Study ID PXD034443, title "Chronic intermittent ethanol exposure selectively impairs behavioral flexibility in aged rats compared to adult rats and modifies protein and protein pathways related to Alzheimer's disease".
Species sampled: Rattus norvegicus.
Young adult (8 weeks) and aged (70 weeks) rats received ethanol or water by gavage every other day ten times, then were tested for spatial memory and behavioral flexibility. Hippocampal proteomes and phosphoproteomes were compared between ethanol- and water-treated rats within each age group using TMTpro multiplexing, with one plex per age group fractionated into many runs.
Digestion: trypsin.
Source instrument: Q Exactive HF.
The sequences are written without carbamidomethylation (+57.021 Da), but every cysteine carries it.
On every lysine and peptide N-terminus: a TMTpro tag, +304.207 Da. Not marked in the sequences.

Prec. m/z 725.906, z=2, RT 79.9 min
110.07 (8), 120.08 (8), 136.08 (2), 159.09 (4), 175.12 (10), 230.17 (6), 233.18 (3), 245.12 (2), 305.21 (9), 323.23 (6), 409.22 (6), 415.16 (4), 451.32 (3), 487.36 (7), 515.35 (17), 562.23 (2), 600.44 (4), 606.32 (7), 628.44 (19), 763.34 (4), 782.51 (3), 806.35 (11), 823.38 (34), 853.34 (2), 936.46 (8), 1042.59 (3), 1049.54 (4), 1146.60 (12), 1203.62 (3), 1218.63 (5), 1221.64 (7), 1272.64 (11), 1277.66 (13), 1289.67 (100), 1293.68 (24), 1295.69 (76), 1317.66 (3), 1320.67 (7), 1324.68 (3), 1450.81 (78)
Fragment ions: 175.12 = y1 | 409.22 = y3 | 823.38 = y7 | 936.46 = y8 | 1049.54 = y9 | 515.35 = b2 | 628.44 = b3 | 782.51 = b5 | 1042.59 = b7 | 245.12 = y2-NH3 | 806.35 = y7-NH3 | 487.36 = a2 | 600.44 = a3 | 1450.81 = prec | 415.16 = internal PGME | 562.23 = internal PGMEF | 120.08 = immonium F | 305.21 = intact tag
Ranked matches:
- PIIPGMEFSR	99%
Modifications: only the fixed ones; Calculated monoisotopic mass: 1449.7975 Da; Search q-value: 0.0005; Order not fixed by the main ion series: P4-G5, M6-E7, F8-S9